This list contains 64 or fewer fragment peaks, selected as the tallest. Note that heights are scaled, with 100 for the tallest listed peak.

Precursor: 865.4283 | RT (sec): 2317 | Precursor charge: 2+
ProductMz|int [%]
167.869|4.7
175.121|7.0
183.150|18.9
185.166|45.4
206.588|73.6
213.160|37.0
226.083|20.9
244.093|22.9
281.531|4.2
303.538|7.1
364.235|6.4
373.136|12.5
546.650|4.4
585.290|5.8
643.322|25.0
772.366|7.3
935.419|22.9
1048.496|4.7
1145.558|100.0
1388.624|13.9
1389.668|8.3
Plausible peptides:
#1 VLENEPIYEGFTYR (confidence 0.99)
Modified residues: none | Molecular formula: C80H116N18O25 | Calculated mass: 1728.8359 Da | Explained intensity: 72% | Cleavages seen: 8 of 13 | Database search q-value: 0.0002 | Observed mass: 1728.842 Da
Ions assigned: 175.121 y1, 185.166 a2, 213.160 b2, 226.083 EN-18 internal, 244.093 EN internal, 373.136 ENE internal, 585.290 b5, 643.322 y5, 772.366 y6, 935.419 y7, 1048.496 y8, 1145.558 y9, 1388.624 y11

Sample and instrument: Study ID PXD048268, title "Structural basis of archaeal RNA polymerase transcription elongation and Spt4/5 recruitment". Sample source (organism): Pyrococcus furiosus. Structure-function study of archaeal RNA polymerase and Spt4/5 in Pyrococcus furiosus. Affinity purification-mass spectrometry compared His-tagged RNA polymerase (rpoD-tagged strain) pulldowns with a His-tag-only control strain to identify interacting proteins, four replicates each. Protease for the digest: trypsin. Mass spectrometer: Q Exactive HF.